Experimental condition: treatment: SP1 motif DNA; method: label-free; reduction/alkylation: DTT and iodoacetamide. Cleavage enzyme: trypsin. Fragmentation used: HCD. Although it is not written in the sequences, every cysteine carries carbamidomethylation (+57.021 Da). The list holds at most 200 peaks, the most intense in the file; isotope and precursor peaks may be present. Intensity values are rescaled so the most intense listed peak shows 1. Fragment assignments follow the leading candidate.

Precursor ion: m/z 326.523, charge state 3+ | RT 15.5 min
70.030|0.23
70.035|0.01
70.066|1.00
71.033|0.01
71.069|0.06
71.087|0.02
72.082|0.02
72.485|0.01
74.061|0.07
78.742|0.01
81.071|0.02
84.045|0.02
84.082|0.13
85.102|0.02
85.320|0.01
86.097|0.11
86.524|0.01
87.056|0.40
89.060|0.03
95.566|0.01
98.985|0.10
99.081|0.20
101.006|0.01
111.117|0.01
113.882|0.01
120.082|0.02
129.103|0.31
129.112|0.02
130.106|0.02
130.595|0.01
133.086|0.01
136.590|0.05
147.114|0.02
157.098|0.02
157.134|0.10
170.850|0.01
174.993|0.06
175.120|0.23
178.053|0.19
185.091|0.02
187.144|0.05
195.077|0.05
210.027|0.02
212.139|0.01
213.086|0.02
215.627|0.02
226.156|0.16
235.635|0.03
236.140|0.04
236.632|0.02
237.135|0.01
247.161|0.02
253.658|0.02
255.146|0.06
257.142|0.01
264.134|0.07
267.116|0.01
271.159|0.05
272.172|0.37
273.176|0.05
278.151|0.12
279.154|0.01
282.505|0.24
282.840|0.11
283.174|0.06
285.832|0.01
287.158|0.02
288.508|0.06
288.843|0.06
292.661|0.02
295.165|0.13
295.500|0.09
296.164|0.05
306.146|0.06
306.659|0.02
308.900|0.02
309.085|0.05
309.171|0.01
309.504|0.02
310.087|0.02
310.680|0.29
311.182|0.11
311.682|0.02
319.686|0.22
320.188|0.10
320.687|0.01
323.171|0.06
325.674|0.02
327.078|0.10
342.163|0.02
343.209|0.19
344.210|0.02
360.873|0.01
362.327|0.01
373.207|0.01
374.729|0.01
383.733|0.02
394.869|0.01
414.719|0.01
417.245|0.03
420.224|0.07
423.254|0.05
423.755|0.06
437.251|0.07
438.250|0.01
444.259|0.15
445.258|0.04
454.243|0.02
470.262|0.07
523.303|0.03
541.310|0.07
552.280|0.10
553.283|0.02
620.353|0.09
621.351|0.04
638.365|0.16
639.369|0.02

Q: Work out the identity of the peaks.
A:
* 175.120 = y1 +R
* 272.172 = y2 +P
* 136.590 = y2²⁺
* 343.209 = y3 +A
* 444.259 = y4 +T
* 541.310 = y5 +P
* 271.159 = y5²⁺
* 638.365 = y6 +P
* 319.686 = y6²⁺
* 383.733 = y7²⁺ +K
* 288.508 = y8³⁺ +P
* 437.251 = b4
* 255.146 = y2-NH3
* 523.303 = y5-H2O
* 620.353 = y6-H2O
* 310.680 = y6-H2O²⁺
* 374.729 = y7-H2O²⁺
* 423.254 = y8-H2O²⁺
* 195.077 = b2-NH3
* 323.171 = b3-NH3
* 420.224 = b4-NH3
* 87.056 = a1
* 226.156 = int(PK)
* 278.151 = int(PPT-H2O)
* 296.164 = int(PPT)
* 70.066 = imm P
* 74.061 = imm T
* 84.082 = imm K-NH3
* 71.069 = imm P M+1
* 273.176 = y2 M+1
* 279.154 = int(PPT-H2O) M+1
* 288.843 = y8³⁺ M+1
* 311.182 = y6-H2O²⁺ M+1
* 311.682 = y6-H2O²⁺ M+2
* 320.188 = y6²⁺ M+1
* 320.687 = y6²⁺ M+2
* 344.210 = y3 M+1
* 445.258 = y4 M+1
* 621.351 = y6-H2O M+1
* 639.369 = y6 M+1

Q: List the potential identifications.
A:
1. NPKPPTAPR (99%)